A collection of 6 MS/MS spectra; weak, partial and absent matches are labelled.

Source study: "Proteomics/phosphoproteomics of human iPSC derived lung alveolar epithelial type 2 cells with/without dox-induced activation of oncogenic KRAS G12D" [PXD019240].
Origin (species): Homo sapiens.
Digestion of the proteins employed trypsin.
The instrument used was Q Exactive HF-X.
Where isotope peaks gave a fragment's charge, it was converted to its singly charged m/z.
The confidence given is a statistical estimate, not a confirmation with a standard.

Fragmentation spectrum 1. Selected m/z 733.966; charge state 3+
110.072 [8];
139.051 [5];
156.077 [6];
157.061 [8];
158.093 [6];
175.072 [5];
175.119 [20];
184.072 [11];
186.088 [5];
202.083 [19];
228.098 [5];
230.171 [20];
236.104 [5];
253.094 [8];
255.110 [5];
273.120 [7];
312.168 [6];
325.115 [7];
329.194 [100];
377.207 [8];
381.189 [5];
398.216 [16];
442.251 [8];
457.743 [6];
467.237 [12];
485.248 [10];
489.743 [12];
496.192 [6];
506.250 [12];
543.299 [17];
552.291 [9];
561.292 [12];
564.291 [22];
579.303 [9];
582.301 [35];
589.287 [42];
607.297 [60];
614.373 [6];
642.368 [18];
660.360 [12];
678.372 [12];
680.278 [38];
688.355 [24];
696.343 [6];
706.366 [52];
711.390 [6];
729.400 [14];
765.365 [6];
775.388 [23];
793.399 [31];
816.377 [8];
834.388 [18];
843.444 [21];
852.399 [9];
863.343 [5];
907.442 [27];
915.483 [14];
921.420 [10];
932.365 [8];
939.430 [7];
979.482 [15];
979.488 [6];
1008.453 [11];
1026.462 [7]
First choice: [TMT6plex]-M[Oxidation]ETVSNASSSS[Phospho]NPSS[Phospho]PGR
Chance of being right: 0.70
Lower-ranked matches: [TMT6plex]-M[Oxidation]ETVSNASSS[Phospho]SNPSS[Phospho]PGR 0.10; [TMT6plex]-M[Oxidation]ETVSNASS[Phospho]SSNPSS[Phospho]PGR 0.10; [TMT6plex]-M[Oxidation]ETVSNAS[Phospho]SSSNPSS[Phospho]PGR 0.05
Same sequence; the site is what is uncertain.
From protein: Sister chromatid cohesion protein PDS5 homolog B (PDS5B, Q9NTI5); Protein positions: 1152-1169
Assigned peaks for the leading candidate:
175.119	y1
329.194	y3
496.192	y4
680.278	y6
377.207	b1
506.250	b2
607.297	b3
706.366	b4
793.399	b5
907.442	b6
158.093	y1-NH3
312.168	y3-NH3
398.216	y4-H3PO4
485.248	y5-H3PO4
582.301	y6-H3PO4
696.343	y7-H3PO4
863.343	y8-H3PO4
442.251	b2-CH4SO
543.299	b3-CH4SO
589.287	b3-H2O
642.368	b4-CH4SO
688.355	b4-H2O
729.400	b5-CH4SO
775.388	b5-H2O
843.444	b6-CH4SO
579.303	a3
678.372	a4
157.061	int SS-H2O
175.072	int SS
184.072	int SN-H2O
186.088	int NA
202.083	int SN
255.110	int SNA-H2O
273.120	int SNA
230.171	tag ion

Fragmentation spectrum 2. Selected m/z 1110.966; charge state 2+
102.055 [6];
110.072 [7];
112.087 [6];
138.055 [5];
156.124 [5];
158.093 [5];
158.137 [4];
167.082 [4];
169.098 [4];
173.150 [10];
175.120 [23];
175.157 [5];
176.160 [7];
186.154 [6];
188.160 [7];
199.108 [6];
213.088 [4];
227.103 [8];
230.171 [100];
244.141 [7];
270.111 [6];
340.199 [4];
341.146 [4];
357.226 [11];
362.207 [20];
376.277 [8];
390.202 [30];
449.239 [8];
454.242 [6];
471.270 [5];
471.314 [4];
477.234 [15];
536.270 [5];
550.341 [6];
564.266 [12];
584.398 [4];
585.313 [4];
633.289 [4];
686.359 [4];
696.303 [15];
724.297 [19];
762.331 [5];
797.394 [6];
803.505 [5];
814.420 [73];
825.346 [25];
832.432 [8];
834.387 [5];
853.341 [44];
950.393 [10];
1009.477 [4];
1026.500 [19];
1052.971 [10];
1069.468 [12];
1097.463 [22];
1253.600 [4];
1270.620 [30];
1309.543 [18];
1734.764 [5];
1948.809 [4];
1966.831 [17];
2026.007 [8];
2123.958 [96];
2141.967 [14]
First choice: [TMT6plex]-C[Carbamidomethyl]SSC[Carbamidomethyl]EPFPDGATNNLS[Phospho]R
Chance of being right: 0.99
Explained intensity: 67%; From protein: B-cell lymphoma/leukemia 10 (BCL10, O95999); Protein positions: 119-135
Assigned peaks:
175.120	y1
390.202	b1
477.234	b2
564.266	b3
724.297	b4
853.341	b5
950.393	b6
1097.463	b7
1309.543	b9
158.093	y1-NH3
244.141	y2-H3PO4
357.226	y3-H3PO4
471.270	y4-H3PO4
585.313	y5-H3PO4
686.359	y6-H3PO4
814.420	y8-H3PO4
1026.500	y10-H3PO4
1270.620	y12-H3PO4
362.207	a1
449.239	a2
536.270	a3
696.303	a4
825.346	a5
1069.468	a7
199.108	int EP-CO
213.088	int PD
227.103	int EP
270.111	int PDG
341.146	int PDGA
102.055	immonium E
112.087	immonium R-NH3
230.171	tag ion

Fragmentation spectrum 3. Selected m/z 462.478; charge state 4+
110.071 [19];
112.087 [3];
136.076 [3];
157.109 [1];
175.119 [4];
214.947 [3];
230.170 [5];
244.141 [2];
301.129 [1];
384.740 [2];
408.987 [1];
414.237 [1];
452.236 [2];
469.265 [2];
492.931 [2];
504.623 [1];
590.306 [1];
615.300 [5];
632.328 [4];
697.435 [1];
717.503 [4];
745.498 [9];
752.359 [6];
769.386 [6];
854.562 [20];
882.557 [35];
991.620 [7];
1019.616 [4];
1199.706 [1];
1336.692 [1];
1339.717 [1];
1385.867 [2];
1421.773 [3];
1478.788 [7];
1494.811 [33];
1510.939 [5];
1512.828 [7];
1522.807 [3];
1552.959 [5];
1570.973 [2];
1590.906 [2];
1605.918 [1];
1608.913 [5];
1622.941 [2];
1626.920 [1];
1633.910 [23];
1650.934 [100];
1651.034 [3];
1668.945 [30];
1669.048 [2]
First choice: [TMT6plex]-ASK[TMT6plex]HHYS[Phospho]RS[Phospho]R
Chance of being right: 0.55
Lower-ranked matches: [TMT6plex]-ASK[TMT6plex]HHY[Phospho]SRS[Phospho]R 0.35; [TMT6plex]-ASK[TMT6plex]HHY[Phospho]S[Phospho]RSR 0.10
Same sequence; the site is what is uncertain.
From protein: Arginine/serine-rich coiled-coil protein 2 (RSRC2, Q7L4I2); Protein positions: 35-44
Assigned peaks for the leading candidate:
175.119	y1
745.498	b3
882.557	b4
1019.616	b5
157.109	y1-H2O
244.141	y2-H3PO4
717.503	a3
854.562	a4
991.620	a5
110.071	immonium H
112.087	immonium R-NH3
136.076	immonium Y
230.170	tag ion

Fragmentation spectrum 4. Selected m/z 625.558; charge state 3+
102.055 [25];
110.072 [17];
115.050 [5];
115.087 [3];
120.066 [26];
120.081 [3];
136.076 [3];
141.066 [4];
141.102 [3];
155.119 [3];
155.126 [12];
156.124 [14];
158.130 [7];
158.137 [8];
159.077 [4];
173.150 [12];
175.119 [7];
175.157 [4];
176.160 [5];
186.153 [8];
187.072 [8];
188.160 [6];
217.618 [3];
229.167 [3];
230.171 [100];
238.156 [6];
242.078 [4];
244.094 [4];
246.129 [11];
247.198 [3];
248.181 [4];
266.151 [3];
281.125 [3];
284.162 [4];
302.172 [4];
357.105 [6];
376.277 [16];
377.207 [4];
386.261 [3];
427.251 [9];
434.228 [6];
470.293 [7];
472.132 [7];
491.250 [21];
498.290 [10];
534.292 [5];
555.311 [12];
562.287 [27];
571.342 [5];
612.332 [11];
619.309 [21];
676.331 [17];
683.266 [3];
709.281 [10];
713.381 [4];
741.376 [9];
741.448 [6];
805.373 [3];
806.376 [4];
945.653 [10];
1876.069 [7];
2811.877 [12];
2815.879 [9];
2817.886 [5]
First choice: [TMT6plex]-M[Oxidation]GGAGGEGS[Phospho]DDDTS[Phospho]LT
Chance of being right: 0.30
Lower-ranked matches: [TMT6plex]-M[Oxidation]GGAGGEGS[Phospho]DDDTSLT[Phospho] 0.20; [TMT6plex]-M[Oxidation]GGAGGEGS[Phospho]DDDT[Phospho]SLT 0.20; [TMT6plex]-M[Oxidation]GGAGGEGSDDDT[Phospho]S[Phospho]LT 0.15; other 0.15
Same sequence; the site is what is uncertain.
From protein: START domain-containing protein 10 (STARD10, Q9Y365); Protein positions: 276-291
Assigned peaks for the leading candidate:
120.066	y1
377.207	b1
434.228	b2
491.250	b3
562.287	b4
619.309	b5
676.331	b6
805.373	b7
102.055	y1-H2O
302.172	y3-H3PO4
427.251	b3-CH4SO
498.290	b4-CH4SO
555.311	b5-CH4SO
612.332	b6-CH4SO
741.376	b7-CH4SO
534.292	a4
244.094	int GGE
230.171	tag ion

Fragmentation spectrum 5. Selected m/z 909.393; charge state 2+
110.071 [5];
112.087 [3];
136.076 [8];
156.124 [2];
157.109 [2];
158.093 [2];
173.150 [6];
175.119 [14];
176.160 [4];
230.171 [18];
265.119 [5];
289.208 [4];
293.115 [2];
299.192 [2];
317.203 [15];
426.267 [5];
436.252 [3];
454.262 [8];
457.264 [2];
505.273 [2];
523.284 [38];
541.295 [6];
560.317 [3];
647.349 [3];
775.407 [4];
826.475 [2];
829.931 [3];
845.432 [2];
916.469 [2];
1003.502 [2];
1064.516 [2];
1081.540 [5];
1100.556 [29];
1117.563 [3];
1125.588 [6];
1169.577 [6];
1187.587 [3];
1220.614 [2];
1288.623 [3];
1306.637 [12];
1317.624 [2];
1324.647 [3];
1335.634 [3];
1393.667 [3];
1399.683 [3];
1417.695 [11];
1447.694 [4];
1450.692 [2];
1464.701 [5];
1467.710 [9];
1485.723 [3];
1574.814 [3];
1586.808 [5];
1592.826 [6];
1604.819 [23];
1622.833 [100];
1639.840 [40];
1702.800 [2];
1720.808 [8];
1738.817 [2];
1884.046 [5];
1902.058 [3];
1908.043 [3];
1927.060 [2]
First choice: [TMT6plex]-SHSPS[Phospho]AS[Phospho]QSGSQLR
Chance of being right: 0.60
Lower-ranked matches: [TMT6plex]-SHS[Phospho]PS[Phospho]ASQSGSQLR 0.20; [TMT6plex]-SHS[Phospho]PSAS[Phospho]QSGSQLR 0.20
Same sequence; the site is what is uncertain.
From protein: LIM domain only protein 7 (LMO7, Q8WWI1); Protein positions: 1591-1604
Assigned peaks for the leading candidate:
175.119	y1
560.317	y5
647.349	y6
775.407	y7
317.203	b1
454.262	b2
541.295	b3
157.109	y1-H2O
158.093	y1-NH3
436.252	b2-H2O
523.284	b3-H2O
289.208	a1
426.267	a2
110.071	immonium H
112.087	immonium R-NH3
230.171	tag ion

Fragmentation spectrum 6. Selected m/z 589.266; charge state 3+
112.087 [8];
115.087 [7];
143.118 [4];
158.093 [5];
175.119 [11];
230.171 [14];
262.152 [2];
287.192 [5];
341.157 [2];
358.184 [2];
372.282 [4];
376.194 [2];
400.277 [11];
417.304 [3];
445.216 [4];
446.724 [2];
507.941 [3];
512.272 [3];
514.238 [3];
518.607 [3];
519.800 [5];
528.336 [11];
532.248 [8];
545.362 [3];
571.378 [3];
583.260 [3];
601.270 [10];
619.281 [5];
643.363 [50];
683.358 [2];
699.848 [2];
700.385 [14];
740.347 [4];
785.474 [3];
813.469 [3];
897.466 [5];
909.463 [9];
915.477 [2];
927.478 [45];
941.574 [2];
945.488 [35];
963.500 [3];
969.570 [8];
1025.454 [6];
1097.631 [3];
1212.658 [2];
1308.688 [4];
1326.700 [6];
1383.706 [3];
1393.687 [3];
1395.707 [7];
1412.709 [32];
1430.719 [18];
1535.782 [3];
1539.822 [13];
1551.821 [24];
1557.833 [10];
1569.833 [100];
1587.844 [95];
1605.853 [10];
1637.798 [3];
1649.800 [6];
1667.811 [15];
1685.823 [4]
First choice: [TMT6plex]-GLQDGLRS[Phospho]SS[Phospho]NSR
Chance of being right: 0.60
Lower-ranked matches: [TMT6plex]-GLQDGLRS[Phospho]SSNS[Phospho]R 0.25; [TMT6plex]-GLQDGLRS[Phospho]S[Phospho]SNSR 0.10
Same sequence; the site is what is uncertain.
From protein: Guanine nucleotide-binding protein-like 1 (GNL1, P36915); Protein positions: 25-37
Assigned peaks for the leading candidate:
175.119	y1
262.152	y2
376.194	y3
287.192	b1
400.277	b2
528.336	b3
643.363	b4
700.385	b5
813.469	b6
969.570	b7
158.093	y1-NH3
358.184	y3-H2O
445.216	y4-H3PO4
532.248	y5-H3PO4
1025.454	y9-H3PO4
683.358	b5-NH3
519.800	b8-H3PO4²⁺
372.282	a2
785.474	a6
941.574	a7
583.260	parent-H2O³⁺
112.087	immonium R-NH3
230.171	tag ion